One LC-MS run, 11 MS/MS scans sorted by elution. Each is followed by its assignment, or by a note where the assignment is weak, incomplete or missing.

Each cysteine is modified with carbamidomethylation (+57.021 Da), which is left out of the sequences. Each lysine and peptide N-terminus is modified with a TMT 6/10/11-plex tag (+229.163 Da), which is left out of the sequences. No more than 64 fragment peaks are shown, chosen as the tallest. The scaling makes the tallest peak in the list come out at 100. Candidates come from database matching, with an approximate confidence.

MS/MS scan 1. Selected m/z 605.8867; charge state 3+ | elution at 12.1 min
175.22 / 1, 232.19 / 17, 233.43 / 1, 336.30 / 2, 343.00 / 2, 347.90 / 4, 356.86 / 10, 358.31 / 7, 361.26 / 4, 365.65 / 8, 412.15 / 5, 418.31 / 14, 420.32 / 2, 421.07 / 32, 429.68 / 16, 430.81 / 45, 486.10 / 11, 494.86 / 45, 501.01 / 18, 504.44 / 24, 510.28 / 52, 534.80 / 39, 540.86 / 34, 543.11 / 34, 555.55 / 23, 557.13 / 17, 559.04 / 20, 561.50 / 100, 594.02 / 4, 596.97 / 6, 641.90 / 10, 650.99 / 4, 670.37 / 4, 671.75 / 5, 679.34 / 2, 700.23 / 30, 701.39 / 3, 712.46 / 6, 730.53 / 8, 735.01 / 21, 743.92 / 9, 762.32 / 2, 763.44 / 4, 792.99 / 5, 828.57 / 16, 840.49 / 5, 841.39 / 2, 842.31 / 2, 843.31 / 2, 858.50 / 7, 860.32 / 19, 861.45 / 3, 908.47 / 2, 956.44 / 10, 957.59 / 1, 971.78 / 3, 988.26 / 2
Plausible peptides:
- QS(ph)SSEQCS(ph)DGEGR	possible, 50%
- QSS(ph)SEQCS(ph)DGEGR	unlikely, 35%
- QSSS(ph)EQCS(ph)DGEGR	unlikely, 15%
These differ only in where the modification sits.
Protein: Isoform 2 of TBC1 domain family member 4 (TBC1D4, O60343-2)
Taxon: Homo sapiens
Explained peaks (best match): [(232.19, "y2"), (361.26, "y3"), (418.31, "y4"), (700.23, "y6"), (860.32, "y7"), (430.81, "y7^2"), (494.86, "y8^2"), (358.31, "b1"), (956.44, "b6"), (792.99, "b11^2"), (762.32, "y7-H3PO4"), (858.50, "b6-H3PO4"), (429.68, "b6-H3PO4^2"), (650.99, "b9-H3PO4^2"), (679.34, "b10-H3PO4^2"), (743.92, "b11-H3PO4^2"), (559.04, "b7^2 or y9^2"), (701.39, "y6 isotope"), (861.45, "y7 isotope"), (957.59, "b6 isotope")]

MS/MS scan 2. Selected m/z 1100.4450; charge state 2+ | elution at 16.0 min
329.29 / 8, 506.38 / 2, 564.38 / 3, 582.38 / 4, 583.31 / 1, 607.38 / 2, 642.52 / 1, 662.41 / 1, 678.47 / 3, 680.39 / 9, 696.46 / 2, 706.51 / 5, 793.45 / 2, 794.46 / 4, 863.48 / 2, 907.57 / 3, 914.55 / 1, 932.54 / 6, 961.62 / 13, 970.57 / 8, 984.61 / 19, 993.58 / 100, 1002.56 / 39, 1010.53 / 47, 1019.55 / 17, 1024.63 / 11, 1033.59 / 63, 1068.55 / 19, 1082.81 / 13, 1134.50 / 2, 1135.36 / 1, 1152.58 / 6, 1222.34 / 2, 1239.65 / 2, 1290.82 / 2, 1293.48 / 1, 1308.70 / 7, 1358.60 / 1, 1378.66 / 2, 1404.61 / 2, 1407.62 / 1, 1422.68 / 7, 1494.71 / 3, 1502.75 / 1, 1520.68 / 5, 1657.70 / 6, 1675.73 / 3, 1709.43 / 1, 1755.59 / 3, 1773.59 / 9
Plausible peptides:
- M(ox)ETVSNASSSS(ph)NPSS(ph)PGR	likely, 80%
- M(ox)ETVSNASSSS(ph)NPS(ph)SPGR	unlikely, 15%
These differ only in where the modification sits.
Protein: Sister chromatid cohesion protein PDS5 homolog B (PDS5B, Q9NTI5)
Taxon: Homo sapiens
Explained peaks (best match): [(329.29, "y3"), (583.31, "y5"), (680.39, "y6"), (794.46, "y7"), (1494.71, "y14"), (506.38, "b2"), (607.38, "b3"), (706.51, "b4"), (793.45, "b5"), (907.57, "b6"), (1152.58, "b9"), (1239.65, "b10"), (1520.68, "b12"), (582.38, "y6-H3PO4"), (662.41, "y6-H2O"), (696.46, "y7-H3PO4"), (863.48, "y8-H3PO4"), (961.62, "b7-NH3"), (1308.70, "b11-H3PO4"), (1422.68, "b12-H3PO4"), (1502.75, "b12-H2O"), (678.47, "a4")]

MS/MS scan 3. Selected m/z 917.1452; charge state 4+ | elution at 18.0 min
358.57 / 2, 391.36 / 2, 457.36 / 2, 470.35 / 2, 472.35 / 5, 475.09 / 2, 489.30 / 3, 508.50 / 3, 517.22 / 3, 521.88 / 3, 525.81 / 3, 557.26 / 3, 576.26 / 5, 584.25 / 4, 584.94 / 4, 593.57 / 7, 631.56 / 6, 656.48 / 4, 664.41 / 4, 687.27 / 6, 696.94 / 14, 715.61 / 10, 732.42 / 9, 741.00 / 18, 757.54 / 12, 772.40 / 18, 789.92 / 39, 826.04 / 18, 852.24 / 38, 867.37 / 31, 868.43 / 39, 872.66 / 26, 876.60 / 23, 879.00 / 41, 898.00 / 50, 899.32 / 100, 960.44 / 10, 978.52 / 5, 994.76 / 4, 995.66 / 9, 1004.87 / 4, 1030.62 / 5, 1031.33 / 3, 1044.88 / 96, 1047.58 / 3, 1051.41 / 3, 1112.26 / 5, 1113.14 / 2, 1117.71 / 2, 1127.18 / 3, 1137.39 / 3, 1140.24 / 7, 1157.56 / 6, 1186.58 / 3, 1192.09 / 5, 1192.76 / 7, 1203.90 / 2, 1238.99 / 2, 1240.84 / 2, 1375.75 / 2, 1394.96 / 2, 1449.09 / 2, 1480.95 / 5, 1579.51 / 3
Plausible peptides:
- RS(ph)SEEVDGQHPAQEEVPES(ph)PQTSGPEAENR	possible, 45%
- RSS(ph)EEVDGQHPAQEEVPES(ph)PQTSGPEAENR	possible, 40%
- other	unlikely, 15%
These differ only in where the modification sits.
Protein: CapZ-interacting protein (RCSD1, Q6JBY9)
Taxon: Homo sapiens
Explained peaks (best match): [(489.30, "y4"), (715.61, "y6"), (772.40, "y7"), (960.44, "y9"), (789.92, "y14^2"), (852.24, "y23^3"), (1449.09, "y26^2"), (1044.88, "b16^2"), (696.94, "b16^3"), (1157.56, "b18^2"), (732.42, "y13-H2O^2"), (741.00, "y14-H3PO4^2"), (899.32, "b6-H3PO4"), (757.54, "b11-H2O^2"), (995.66, "b16-H3PO4^2"), (1192.09, "b19-H3PO4^2"), (1240.84, "b20-H3PO4^2")]

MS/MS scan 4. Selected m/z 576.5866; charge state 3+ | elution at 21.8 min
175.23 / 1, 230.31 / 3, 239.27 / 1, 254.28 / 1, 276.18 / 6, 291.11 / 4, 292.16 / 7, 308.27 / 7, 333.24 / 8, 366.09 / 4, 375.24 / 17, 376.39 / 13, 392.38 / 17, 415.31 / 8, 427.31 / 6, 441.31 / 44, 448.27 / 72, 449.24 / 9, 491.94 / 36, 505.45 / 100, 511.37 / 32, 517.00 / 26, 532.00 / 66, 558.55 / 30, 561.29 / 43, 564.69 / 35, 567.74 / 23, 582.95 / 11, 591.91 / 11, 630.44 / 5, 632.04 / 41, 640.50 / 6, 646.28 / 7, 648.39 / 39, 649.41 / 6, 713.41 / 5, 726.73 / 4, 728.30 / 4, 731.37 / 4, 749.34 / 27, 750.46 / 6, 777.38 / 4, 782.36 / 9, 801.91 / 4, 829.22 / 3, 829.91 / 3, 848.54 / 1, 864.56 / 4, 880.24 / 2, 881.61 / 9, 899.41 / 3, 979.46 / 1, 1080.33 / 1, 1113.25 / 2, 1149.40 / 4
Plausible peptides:
- TAS(ph)GSS(ph)VTSLDGTR	possible, 45%
- T(ph)ASGSS(ph)VTSLDGTR	unlikely, 30%
- TAS(ph)GS(ph)SVTSLDGTR	unlikely, 10%
- T(ph)ASGS(ph)SVTSLDGTR	unlikely, 5%
These differ only in where the modification sits.
Protein: Protein NDRG1 (NDRG1, Q92597)
Taxon: Homo sapiens
Explained peaks (best match): [(175.23, "y1"), (276.18, "y2"), (333.24, "y3"), (448.27, "y4"), (561.29, "y5"), (648.39, "y6"), (749.34, "y7"), (375.24, "y7^2"), (848.54, "y8"), (713.41, "b5"), (979.46, "b7"), (777.38, "b13^2"), (630.44, "y6-H2O"), (731.37, "y7-H2O"), (782.36, "b6-H3PO4"), (441.31, "b7-H3PO4^2"), (491.94, "b8-H3PO4^2"), (1149.40, "b9-H2O"), (591.91, "b10-H3PO4^2"), (632.04, "b10-H2O^2"), (728.30, "b13-H3PO4^2"), (449.24, "y4 isotope"), (750.46, "y7 isotope")]

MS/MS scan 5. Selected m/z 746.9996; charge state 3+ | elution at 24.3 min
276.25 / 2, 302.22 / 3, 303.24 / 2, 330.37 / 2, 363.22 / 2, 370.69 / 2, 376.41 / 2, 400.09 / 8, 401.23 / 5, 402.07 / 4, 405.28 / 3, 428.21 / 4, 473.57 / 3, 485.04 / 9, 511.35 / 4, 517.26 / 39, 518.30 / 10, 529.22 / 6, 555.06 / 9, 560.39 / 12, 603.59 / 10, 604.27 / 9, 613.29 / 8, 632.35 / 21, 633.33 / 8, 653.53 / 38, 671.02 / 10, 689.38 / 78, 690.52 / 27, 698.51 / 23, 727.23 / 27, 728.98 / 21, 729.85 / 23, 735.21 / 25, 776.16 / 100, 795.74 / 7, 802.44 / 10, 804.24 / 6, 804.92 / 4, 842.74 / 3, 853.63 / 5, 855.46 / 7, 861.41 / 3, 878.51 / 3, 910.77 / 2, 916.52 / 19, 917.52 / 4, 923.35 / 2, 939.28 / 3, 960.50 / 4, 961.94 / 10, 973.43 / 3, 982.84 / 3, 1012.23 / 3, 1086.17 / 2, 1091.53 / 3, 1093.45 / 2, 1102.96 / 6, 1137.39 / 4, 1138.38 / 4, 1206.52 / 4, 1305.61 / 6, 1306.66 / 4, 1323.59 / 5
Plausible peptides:
- QSSVS(ph)S(ph)TASVNLGDPGSTR	unlikely, 20%
- QSS(ph)VS(ph)STASVNLGDPGSTR	unlikely, 15%
- QSS(ph)VSS(ph)TASVNLGDPGSTR	unlikely, 15%
- QS(ph)SVS(ph)STASVNLGDPGSTR	unlikely, 5%
- other	possible, 45%
These differ only in where the modification sits.
Explained peaks (best match): [(276.25, "y2"), (363.22, "y3"), (517.26, "y5"), (632.35, "y6"), (689.38, "y7"), (802.44, "y8"), (916.52, "y9"), (1137.39, "b8"), (1323.59, "b10"), (776.16, "b12^2"), (428.21, "b2-NH3"), (1206.52, "b9-H2O"), (1305.61, "b10-H2O"), (653.53, "b10-H2O^2"), (727.23, "b12-H3PO4^2"), (861.41, "b15-H3PO4^2"), (973.43, "b17-H2O^2"), (330.37, "a1"), (518.30, "y5 isotope"), (633.33, "y6 isotope"), (690.52, "y7 isotope"), (917.52, "y9 isotope"), (1306.66, "b10-H2O isotope")]

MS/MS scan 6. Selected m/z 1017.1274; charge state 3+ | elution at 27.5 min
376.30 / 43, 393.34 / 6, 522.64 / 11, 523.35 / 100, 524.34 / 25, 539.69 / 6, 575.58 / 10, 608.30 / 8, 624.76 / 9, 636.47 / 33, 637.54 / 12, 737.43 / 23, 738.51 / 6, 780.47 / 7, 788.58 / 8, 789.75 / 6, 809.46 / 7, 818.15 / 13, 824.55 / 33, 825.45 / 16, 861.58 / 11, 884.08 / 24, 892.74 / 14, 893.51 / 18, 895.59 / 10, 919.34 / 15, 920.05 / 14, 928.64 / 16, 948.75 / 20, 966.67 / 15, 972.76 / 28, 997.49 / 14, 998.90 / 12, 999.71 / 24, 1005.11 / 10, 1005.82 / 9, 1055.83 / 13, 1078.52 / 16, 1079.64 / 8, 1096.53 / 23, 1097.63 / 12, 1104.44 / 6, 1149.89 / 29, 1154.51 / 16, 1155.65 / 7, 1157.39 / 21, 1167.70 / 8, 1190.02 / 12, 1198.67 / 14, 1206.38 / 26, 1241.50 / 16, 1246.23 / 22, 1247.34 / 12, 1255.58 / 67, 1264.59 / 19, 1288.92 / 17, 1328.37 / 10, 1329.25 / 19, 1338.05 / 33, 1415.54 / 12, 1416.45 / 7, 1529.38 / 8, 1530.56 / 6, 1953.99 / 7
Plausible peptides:
- YSQGDDDGSSSSGGSS(ph)VAGSQSTLFK	possible, 45%
- YSQGDDDGSSSSGGS(ph)SVAGSQSTLFK	possible, 45%
These differ only in where the modification sits.
Protein: SUN domain-containing protein 2 (SUN2, Q9UH99)
Taxon: Homo sapiens
Explained peaks (best match): [(376.30, "y1"), (523.35, "y2"), (636.47, "y3"), (737.43, "y4"), (824.55, "y5"), (1096.53, "y8"), (1167.70, "y9"), (818.15, "y14^2"), (861.58, "y15^2"), (948.75, "y17^2"), (1329.25, "y25^2"), (393.34, "b1"), (608.30, "b3"), (780.47, "b5"), (1154.51, "b9"), (1241.50, "b10"), (1415.54, "b12"), (1005.82, "b19^2"), (1157.39, "b22^2"), (1338.05, "b25^2"), (928.64, "b18-H3PO4^2"), (1104.44, "b21-H2O^2"), (1198.67, "b23-H2O^2"), (1288.92, "b25-H3PO4^2"), (892.74, "b16^2 or b17-H3PO4^2"), (524.34, "y2 isotope"), (637.54, "y3 isotope"), (738.51, "y4 isotope"), (825.45, "y5 isotope"), (1097.63, "y8 isotope"), (1155.65, "b9 isotope"), (1416.45, "b12 isotope")]

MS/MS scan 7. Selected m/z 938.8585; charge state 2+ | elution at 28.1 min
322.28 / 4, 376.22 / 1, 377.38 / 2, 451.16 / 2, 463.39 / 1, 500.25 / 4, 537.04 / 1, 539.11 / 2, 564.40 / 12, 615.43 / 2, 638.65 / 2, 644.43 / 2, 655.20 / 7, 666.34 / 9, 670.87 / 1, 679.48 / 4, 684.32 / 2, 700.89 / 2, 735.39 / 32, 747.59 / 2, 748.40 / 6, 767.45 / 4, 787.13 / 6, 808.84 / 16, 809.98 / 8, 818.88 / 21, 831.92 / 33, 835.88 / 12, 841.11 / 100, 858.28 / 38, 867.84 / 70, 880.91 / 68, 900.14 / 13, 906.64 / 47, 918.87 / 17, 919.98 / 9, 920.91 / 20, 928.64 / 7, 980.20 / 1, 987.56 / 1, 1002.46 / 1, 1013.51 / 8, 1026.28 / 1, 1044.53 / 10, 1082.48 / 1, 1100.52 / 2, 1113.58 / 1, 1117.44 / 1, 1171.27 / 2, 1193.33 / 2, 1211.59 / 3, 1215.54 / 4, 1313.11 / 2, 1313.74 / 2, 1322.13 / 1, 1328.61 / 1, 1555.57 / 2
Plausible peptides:
- FCES(ph)PTS(ph)DLEM(ox)R	likely, 70%
- FCES(ph)PT(ph)SDLEM(ox)R	unlikely, 25%
These differ only in where the modification sits.
Protein: Zinc finger protein 608 (ZNF608, Q9ULD9)
Taxon: Homo sapiens
Explained peaks (best match): [(322.28, "y2"), (564.40, "y4"), (679.48, "y5"), (1044.53, "y8"), (1211.59, "y9"), (377.38, "b1"), (666.34, "b3"), (1313.74, "b8"), (748.40, "y6-H3PO4"), (1113.58, "y9-H3PO4"), (735.39, "b4-H3PO4"), (1013.51, "b6-H2O"), (1100.52, "b7-H3PO4"), (1215.54, "b8-H3PO4"), (1328.61, "b9-H3PO4")]

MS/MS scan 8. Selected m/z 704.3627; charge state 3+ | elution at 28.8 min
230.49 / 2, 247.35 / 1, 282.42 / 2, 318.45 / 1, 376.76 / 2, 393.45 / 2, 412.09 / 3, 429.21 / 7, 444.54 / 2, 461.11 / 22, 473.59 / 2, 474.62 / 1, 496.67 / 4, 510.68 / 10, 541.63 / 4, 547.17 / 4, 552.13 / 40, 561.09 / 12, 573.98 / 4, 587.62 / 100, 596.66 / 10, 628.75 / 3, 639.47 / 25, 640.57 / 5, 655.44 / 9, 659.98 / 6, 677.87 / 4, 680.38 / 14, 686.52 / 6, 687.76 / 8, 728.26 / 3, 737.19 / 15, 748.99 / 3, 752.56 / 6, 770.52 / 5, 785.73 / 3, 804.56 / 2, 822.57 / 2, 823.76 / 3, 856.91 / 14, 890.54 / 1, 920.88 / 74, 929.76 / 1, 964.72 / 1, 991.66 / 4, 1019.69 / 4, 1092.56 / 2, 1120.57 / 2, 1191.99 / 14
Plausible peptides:
- VVQNDAYTAPALPSS(ph)IR	possible, 50%
- VVQNDAYTAPALPS(ph)SIR	possible, 45%
These differ only in where the modification sits.
Protein: Polymerase delta-interacting protein 3 (POLDIP3, Q9BY77)
Taxon: Homo sapiens
Explained peaks (best match): [(639.47, "y5"), (752.56, "y6"), (376.76, "y6^2"), (461.11, "y8^2"), (991.66, "y9"), (496.67, "y9^2"), (547.17, "y10^2"), (628.75, "y11^2"), (1019.69, "b7"), (510.68, "b7^2"), (561.09, "b8^2"), (596.66, "b9^2"), (680.38, "b11^2"), (737.19, "b12^2"), (822.57, "y8-H3PO4"), (412.09, "y8-H3PO4^2"), (552.13, "b8-H2O^2"), (587.62, "b9-H2O^2"), (728.26, "b12-H2O^2"), (640.57, "y5 isotope")]

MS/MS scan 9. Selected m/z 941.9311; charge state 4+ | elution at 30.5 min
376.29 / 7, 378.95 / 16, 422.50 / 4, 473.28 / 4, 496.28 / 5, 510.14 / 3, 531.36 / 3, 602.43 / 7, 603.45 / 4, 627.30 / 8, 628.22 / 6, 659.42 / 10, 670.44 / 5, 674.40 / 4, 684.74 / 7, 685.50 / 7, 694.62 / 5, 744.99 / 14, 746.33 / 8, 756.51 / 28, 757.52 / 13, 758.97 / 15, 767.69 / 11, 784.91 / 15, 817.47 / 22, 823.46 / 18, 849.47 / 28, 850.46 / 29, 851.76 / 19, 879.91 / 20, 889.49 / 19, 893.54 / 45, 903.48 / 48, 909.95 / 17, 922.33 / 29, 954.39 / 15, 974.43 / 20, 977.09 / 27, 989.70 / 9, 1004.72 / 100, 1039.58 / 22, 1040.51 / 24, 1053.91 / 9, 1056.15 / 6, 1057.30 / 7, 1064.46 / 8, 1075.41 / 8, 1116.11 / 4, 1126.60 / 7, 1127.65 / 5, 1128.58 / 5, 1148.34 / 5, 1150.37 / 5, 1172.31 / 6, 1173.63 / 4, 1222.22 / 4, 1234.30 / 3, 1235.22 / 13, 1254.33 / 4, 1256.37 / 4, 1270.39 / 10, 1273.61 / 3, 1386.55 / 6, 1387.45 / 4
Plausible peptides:
- ALS(ph)EEM(ox)ADTLEEGSASPTSPDYSLDSPGPEK	possible, 55%
- ALSEEM(ox)ADTLEEGSAS(ph)PTSPDYSLDSPGPEK	unlikely, 15%
- ALSEEM(ox)ADT(ph)LEEGSASPTSPDYSLDSPGPEK	unlikely, 10%
- other	unlikely, 20%
These differ only in where the modification sits.
Explained peaks (best match): [(376.29, "y1"), (602.43, "y3"), (659.42, "y4"), (756.51, "y5"), (378.95, "y5^2"), (767.69, "y12^2"), (909.95, "y15^2"), (1057.30, "b7"), (1172.31, "b8"), (1273.61, "b9"), (1386.55, "b10"), (1039.58, "b7-H2O"), (1116.11, "b20-H3PO4^2"), (1173.63, "b21-H3PO4^2"), (757.52, "y5 isotope"), (1387.45, "b10 isotope")]

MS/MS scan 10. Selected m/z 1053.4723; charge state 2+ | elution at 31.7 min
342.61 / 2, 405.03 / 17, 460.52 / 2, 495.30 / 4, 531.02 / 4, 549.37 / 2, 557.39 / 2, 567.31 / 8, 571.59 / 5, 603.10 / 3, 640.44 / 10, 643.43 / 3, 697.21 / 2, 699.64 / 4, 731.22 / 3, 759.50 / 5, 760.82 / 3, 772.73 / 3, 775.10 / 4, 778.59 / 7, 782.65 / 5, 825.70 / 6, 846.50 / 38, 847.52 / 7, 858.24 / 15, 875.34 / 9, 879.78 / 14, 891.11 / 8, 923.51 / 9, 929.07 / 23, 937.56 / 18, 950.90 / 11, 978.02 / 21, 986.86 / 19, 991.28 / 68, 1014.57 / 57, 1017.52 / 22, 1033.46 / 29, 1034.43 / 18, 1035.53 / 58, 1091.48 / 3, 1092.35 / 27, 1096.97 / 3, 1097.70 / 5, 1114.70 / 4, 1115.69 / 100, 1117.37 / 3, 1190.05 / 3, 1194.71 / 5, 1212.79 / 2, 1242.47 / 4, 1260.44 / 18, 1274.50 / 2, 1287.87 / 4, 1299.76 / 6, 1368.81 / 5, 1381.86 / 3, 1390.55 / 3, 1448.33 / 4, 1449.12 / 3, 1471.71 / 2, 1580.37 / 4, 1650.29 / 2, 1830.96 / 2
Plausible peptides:
- ILDQM(ox)PATPSS(ph)PM(ox)YVD	probable, 95%
Intensity explained: 47%
Bonds covered: 8 of 15
Protein: Dual specificity mitogen-activated protein kinase kinase 4 (MAP2K4, P45985)
Taxon: Homo sapiens
Explained peaks: [(640.44, "y5"), (991.28, "y8"), (1092.35, "y9"), (1260.44, "y11"), (571.59, "b3"), (699.64, "b4"), (846.50, "b5"), (1014.57, "b7"), (1115.69, "b8"), (1212.79, "b9"), (1299.76, "b10"), (1242.47, "y11-H2O"), (1097.70, "b8-H2O"), (1194.71, "b9-H2O"), (1368.81, "b11-H3PO4"), (847.52, "b5 isotope")]

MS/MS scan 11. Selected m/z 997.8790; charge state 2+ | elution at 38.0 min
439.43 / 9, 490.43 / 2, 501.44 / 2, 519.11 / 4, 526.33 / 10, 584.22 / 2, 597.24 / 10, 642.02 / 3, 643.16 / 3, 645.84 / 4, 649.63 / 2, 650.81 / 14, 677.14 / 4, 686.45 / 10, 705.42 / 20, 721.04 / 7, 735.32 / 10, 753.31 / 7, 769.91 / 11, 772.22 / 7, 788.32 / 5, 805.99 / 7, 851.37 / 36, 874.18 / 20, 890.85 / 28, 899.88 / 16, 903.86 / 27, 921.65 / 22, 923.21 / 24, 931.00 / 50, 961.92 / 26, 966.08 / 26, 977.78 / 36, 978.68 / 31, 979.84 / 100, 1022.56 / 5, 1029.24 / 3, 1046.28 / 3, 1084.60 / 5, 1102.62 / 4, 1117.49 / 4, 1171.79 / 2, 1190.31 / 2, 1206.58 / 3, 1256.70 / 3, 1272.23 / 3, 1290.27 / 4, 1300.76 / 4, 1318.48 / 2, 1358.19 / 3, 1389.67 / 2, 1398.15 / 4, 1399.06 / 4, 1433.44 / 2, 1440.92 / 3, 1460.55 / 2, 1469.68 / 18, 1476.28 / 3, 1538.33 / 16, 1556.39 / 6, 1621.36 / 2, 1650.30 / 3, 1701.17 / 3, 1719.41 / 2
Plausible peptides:
- DSSWS(ph)ETS(ph)EASYSGL	possible, 45%
- DSSWSET(ph)S(ph)EASYSGL	possible, 40%
- DSSWS(ph)ET(ph)SEASYSGL	unlikely, 10%
These differ only in where the modification sits.
Protein: C-X-C chemokine receptor type 3 (CXCR3, P49682)
Taxon: Homo sapiens
Explained peaks (best match): [(439.43, "y4"), (526.33, "y5"), (597.24, "y6"), (705.42, "b4"), (1102.62, "b7"), (1469.68, "b10"), (501.44, "b3-H2O"), (1084.60, "b7-H2O"), (1300.76, "b9-H3PO4")]

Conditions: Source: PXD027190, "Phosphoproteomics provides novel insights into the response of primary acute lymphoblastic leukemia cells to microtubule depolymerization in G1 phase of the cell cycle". Biological source: Homo sapiens. Recorded for this sample: strain: ALL-5 primary acute lymphoblastic leukemia cells; material: cells (G1 phase, elutriated); health: acute lymphoblastic leukemia; medium: Iscove's Modified Dulbecco's Medium with supplements; extract: phosphopeptide enriched (TiO2 and Fe-NTA). Enzyme used for proteolysis: trypsin. For these measurements the instrument was Orbitrap Fusion Lumos. Low-resolution MS/MS; allow 0.5 m/z on fragment masses.